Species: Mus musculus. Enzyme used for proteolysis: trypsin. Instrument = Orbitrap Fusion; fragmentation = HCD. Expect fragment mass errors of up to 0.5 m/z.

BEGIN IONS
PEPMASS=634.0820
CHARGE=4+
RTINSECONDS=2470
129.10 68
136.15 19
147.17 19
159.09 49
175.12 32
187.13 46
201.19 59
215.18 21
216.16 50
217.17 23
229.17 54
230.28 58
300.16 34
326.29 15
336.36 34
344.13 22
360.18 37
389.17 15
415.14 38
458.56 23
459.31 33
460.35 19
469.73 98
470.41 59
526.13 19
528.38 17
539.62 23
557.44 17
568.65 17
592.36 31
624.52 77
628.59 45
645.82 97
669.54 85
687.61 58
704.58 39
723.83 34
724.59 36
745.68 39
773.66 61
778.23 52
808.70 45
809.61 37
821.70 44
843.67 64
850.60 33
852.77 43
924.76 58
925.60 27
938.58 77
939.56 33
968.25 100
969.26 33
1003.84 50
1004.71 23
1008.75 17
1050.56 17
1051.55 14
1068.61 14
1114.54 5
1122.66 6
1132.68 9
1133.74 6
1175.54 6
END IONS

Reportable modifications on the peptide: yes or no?
No, there is none to report.

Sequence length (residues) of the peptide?
25 residues long.

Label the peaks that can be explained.
968.25 is y19++ | 645.82 is y19+++ | 669.54 is y20+++ | 938.58 is y8 | 773.66 is y14++ | 924.76 is y18++ | 1003.84 is y20++ | 159.09 is a2 | 187.13 is b2 | 821.70 is y24+++ | 852.77 is y16++ | 745.68 is y22+++ | 415.14 is b4 | 723.83 is y13++ | 300.16 is b3 | 939.56 is y8 13C | 175.12 is y1 | 539.62 is y15+++ | 568.65 is y16+++ | 528.38 is b5 | 1132.68 is y10 | 1133.74 is y10 13C

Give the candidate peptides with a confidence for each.
ADIDLASGSSAVEGKGHPPTQILNR (high, 99%)

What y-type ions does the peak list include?
y1, y8, y10, y13, y14, y15, y16, y18, y19, y20, y22 and y24.